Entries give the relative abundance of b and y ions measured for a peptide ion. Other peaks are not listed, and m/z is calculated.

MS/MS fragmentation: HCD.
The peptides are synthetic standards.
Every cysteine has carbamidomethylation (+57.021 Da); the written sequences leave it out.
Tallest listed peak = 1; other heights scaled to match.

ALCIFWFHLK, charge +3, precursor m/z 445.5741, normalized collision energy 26
147.113 = 0.10 "y1" / 185.128 = 0.30 "b2" / 260.197 = 0.13 "y2" / 272.666 = 0.03 "y4++" / 345.159 = 0.12 "b3"
397.256 = 0.13 "y3" / 439.240 = 0.19 "y6++" / 458.243 = 0.03 "b4" / 495.782 = 0.11 "y7++" / 544.324 = 0.26 "y4"
575.797 = 0.87 "y8++" / 632.339 = 0.16 "y9++" / 730.404 = 0.36 "y5" / 877.472 = 1.00 "y6" / 990.556 = 0.10 "y7"

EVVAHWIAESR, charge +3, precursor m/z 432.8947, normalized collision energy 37
175.119 = 0.23 "y1" / 229.118 = 0.02 "b2" / 262.151 = 0.60 "y2" / 391.194 = 0.18 "y3" / 449.730 = 0.17 "y7++"
462.231 = 0.58 "y4" / 485.249 = 0.02 "y8++" / 518.267 = 0.11 "b9++" / 575.315 = 0.64 "y5" / 761.394 = 1.00 "y6"
898.453 = 0.06 "y7" / 969.490 = 0.02 "y8"

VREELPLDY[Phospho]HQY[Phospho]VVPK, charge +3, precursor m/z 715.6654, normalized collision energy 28
147.113 = 0.13 "y1" / 244.166 = 1.00 "y2" / 343.234 = 0.09 "y3" / 475.728 = 0.04 "y7++" / 514.262 = 0.07 "b4"
597.243 = 0.27 "y8++" / 627.346 = 0.17 "b5" / 654.757 = 0.02 "y9++" / 666.803 = 0.02 "b10++" / 685.332 = 0.04 "y5"
711.299 = 0.01 "y10++" / 730.832 = 0.15 "b11++" / 759.825 = 0.04 "y11++" / 813.391 = 0.07 "y6" / 816.367 = 0.02 "y12++"
837.483 = 0.06 "b7" / 852.347 = 0.48 "b12++" / 901.881 = 0.70 "b13++" / 951.415 = 0.55 "b14++" / 952.510 = 0.25 "b8"
1195.539 = 0.07 "b9" / 1332.598 = 0.02 "b10"

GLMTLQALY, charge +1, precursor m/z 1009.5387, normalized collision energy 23
295.165 = 0.01 "y2" / 302.153 = 0.01 "b3" / 403.201 = 0.07 "b4" / 494.261 = 0.20 "y4" / 516.285 = 0.16 "b5"
607.345 = 0.05 "y5" / 644.344 = 0.21 "b6" / 708.393 = 0.04 "y6" / 715.381 = 0.78 "b7" / 828.465 = 1.00 "b8"
839.433 = 0.03 "y7"

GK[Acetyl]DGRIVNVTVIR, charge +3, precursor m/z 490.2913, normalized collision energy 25
228.134 = 0.12 "b2" / 244.663 = 0.01 "y4++" / 278.646 = 0.01 "b5++" / 288.203 = 0.02 "y2" / 335.188 = 0.04 "b6++"
343.161 = 0.01 "b3" / 384.722 = 0.06 "b7++" / 387.271 = 0.08 "y3" / 441.743 = 0.13 "b8++" / 488.319 = 0.25 "y4"
491.277 = 0.03 "b9++" / 541.801 = 0.02 "b10++" / 556.284 = 0.02 "b5" / 563.856 = 0.17 "y10++" / 587.388 = 0.08 "y5"
621.370 = 1.00 "y11++" / 669.368 = 0.07 "b6" / 701.430 = 0.21 "y6" / 768.436 = 0.05 "b7" / 882.479 = 0.09 "b8"

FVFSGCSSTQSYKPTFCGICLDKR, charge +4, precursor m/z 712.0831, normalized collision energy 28
152.111 = 0.02 "y2++" / 175.119 = 0.15 "y1" / 247.144 = 1.00 "b2" / 303.214 = 0.70 "y2" / 346.181 = 0.07 "y5++"
394.213 = 0.12 "b3" / 402.723 = 0.02 "y6++" / 418.241 = 0.04 "y3" / 431.234 = 0.05 "y7++" / 481.245 = 0.03 "b4"
511.250 = 0.08 "y8++" / 531.325 = 0.06 "y4" / 538.266 = 0.02 "b5" / 584.784 = 0.05 "y9++" / 635.308 = 0.04 "y10++"
658.657 = 0.04 "y16+++" / 683.834 = 0.38 "y11++" / 687.668 = 0.04 "y17+++" / 691.356 = 0.34 "y5" / 716.679 = 0.17 "y18+++"
747.881 = 0.22 "y12++" / 770.022 = 0.20 "y19+++" / 789.029 = 0.47 "y20+++" / 804.440 = 0.07 "y6" / 818.040 = 0.52 "y21+++"
829.413 = 0.12 "y13++" / 861.461 = 0.23 "y7" / 867.063 = 0.72 "y22+++" / 872.929 = 0.33 "y14++" / 900.086 = 0.03 "y23+++"
936.958 = 0.20 "y15++" / 987.482 = 0.26 "y16++" / 1021.492 = 0.12 "y8" / 1030.998 = 0.31 "y17++" / 1074.514 = 0.43 "y18++"
1168.560 = 0.05 "y9" / 1183.040 = 0.20 "y20++" / 1226.556 = 0.10 "y21++" / 1269.608 = 0.03 "y10" / 1366.661 = 0.26 "y11"

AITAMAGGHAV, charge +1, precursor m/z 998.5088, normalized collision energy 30
286.176 = 0.12 "b3" / 326.182 = 0.71 "y3" / 357.213 = 0.19 "b4" / 383.204 = 0.27 "y4" / 440.225 = 0.70 "y5"
488.254 = 0.09 "b5" / 511.262 = 0.51 "y6" / 559.291 = 0.09 "b6" / 642.303 = 0.26 "y7" / 713.340 = 0.18 "y8"
810.393 = 1.00 "b9" / 814.388 = 0.18 "y9" / 881.430 = 0.75 "b10"

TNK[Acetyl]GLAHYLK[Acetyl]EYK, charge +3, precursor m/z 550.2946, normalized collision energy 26
147.113 = 0.04 "y1" / 216.098 = 0.14 "b2" / 310.176 = 0.14 "y2" / 382.706 = 0.05 "b7++" / 386.203 = 0.09 "b3"
439.219 = 0.03 "y3" / 443.239 = 0.02 "y6++" / 511.769 = 0.11 "y7++" / 547.287 = 0.14 "y8++" / 603.830 = 0.07 "y9++"
605.833 = 0.04 "b10++" / 609.324 = 0.05 "y4" / 632.340 = 0.75 "y10++" / 670.354 = 0.04 "b11++" / 717.393 = 1.00 "y11++"
722.408 = 0.13 "y5" / 764.405 = 0.02 "b7" / 774.414 = 0.37 "y12++" / 885.472 = 0.16 "y6" / 1022.531 = 0.06 "y7"
1040.552 = 0.02 "b9" / 1093.568 = 0.03 "y8"

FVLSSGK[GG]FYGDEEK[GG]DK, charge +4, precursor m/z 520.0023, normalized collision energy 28
147.113 = 0.12 "y1" / 247.144 = 1.00 "b2" / 262.140 = 0.27 "y2" / 360.228 = 0.14 "b3" / 417.229 = 0.04 "b7++"
439.199 = 0.09 "y6++" / 447.260 = 0.12 "b4" / 467.709 = 0.09 "y7++" / 504.278 = 0.49 "y3" / 544.250 = 0.05 "y12+++"
549.241 = 0.23 "y8++" / 573.260 = 0.18 "y13+++" / 605.956 = 0.05 "b14+++" / 610.955 = 0.23 "y14+++" / 622.775 = 0.22 "y9++"
633.320 = 0.44 "y4" / 743.844 = 0.16 "y10++" / 762.363 = 0.17 "y5" / 772.355 = 0.21 "y11++" / 787.362 = 0.11 "b13++"
815.871 = 0.52 "y12++" / 859.387 = 1.00 "y13++" / 934.411 = 0.60 "y7" / 1097.475 = 0.22 "y8" / 1244.543 = 0.13 "y9"

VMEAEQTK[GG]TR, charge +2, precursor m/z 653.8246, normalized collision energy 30
175.119 = 0.10 "y1" / 231.116 = 0.44 "b2" / 276.167 = 0.17 "y2" / 360.159 = 0.30 "b3" / 431.196 = 0.09 "b4"
474.249 = 0.09 "y7++" / 518.305 = 0.19 "y3" / 538.770 = 0.20 "y8++" / 604.290 = 0.38 "y9++" / 619.352 = 0.33 "y4"
747.411 = 0.47 "y5" / 876.453 = 0.58 "y6" / 947.490 = 0.76 "y7" / 1076.533 = 1.00 "y8"

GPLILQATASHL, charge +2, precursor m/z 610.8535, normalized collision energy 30
132.102 = 0.04 "y1" / 155.081 = 0.47 "b2" / 268.166 = 1.00 "b3" / 269.161 = 0.28 "y2" / 300.161 = 0.01 "y6++"
356.193 = 0.18 "y3" / 381.250 = 0.41 "b4" / 427.230 = 0.12 "y4" / 494.334 = 0.12 "b5" / 528.278 = 0.19 "y5"
545.306 = 0.03 "b11++" / 582.343 = 0.03 "y11++" / 599.315 = 0.36 "y6" / 622.392 = 0.04 "b6" / 693.429 = 0.02 "b7"
727.373 = 0.36 "y7" / 794.477 = 0.02 "b8" / 840.457 = 0.85 "y8" / 952.546 = 0.01 "b10" / 953.541 = 0.31 "y9"
1066.625 = 0.09 "y10"